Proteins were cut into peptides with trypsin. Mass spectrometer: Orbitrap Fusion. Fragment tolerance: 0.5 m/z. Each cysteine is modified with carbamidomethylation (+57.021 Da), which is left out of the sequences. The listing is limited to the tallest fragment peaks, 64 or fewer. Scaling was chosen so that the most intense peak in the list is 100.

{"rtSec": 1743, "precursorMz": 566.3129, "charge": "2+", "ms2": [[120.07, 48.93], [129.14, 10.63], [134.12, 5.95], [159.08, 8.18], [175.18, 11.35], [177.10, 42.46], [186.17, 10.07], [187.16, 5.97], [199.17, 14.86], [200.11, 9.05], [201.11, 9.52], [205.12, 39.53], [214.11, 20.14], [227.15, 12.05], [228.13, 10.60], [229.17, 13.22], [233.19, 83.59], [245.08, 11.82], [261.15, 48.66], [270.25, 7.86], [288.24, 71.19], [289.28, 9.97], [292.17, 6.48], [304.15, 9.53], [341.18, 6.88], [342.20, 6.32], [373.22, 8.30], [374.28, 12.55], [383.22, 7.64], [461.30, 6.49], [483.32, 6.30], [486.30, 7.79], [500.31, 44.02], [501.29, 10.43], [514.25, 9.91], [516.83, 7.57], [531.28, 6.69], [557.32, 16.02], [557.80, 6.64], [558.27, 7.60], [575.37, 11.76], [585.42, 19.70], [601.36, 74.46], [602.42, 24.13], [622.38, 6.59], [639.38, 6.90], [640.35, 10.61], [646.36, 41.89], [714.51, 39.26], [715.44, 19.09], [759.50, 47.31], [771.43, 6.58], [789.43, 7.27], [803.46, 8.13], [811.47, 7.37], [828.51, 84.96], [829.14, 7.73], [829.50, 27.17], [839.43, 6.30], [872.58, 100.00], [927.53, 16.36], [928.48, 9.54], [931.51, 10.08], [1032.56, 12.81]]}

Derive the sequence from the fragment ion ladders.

Precursor: m/z 566.3129; charge: 2+; neutral mass: 1130.611 Da.

y series (read from the C-terminus; start 19.018, water plus a proton):
y1 175.18: +156.16 = R
y2 288.24: +113.06 = L/I
y4 500.31: +212.07 = a gap that fits D + P, or L/I + V (order open)
y5 601.36: +101.05 = T
y6 714.51: +113.15 = L/I
y7 828.51: +114.00 = N
y8 927.53: +99.02 = V
Delta mass, final y ion to intact peptide (MH+): 204.09 = a gap that fits F + G, or G + M(+15.99) (order open)

Reading from the N-terminal end, the b series starts at a proton (1.007):
b2 205.12: +204.11 = a gap that fits F + G, or G + M(+15.99) (order open)
b3 304.15: +99.03 = V
b5 531.28: +227.13 = a gap that fits A + R, or K/Q + V, or L/I + N (order open)

These steps get as far as [gap 204.11]VNLT[gap 212.07]LR, leaving the gaps open. L = Leu or Ile.

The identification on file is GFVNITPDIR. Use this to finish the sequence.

204.11 Da is GF, whose residues add up to 204.090.
212.07 Da is PD, whose residues add up to 212.080.
The peptide's calculated mass is 1130.608 Da.

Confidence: 99%
Explained peaks:
mz,ion
120.07,imm F
175.18,y1
177.10,a2
205.12,b2
270.25,y2-H2O
288.24,y2
292.17,y5-H2O++
304.15,b3
483.32,y4-NH3
500.31,y4
501.29,y4 isotope
514.25,b5-NH3
531.28,b5
557.32,precursor-H2O++
601.36,y5
602.42,y5 isotope
714.51,y6
715.44,y6 isotope
811.47,y7-NH3
828.51,y7
927.53,y8
928.48,y8 isotope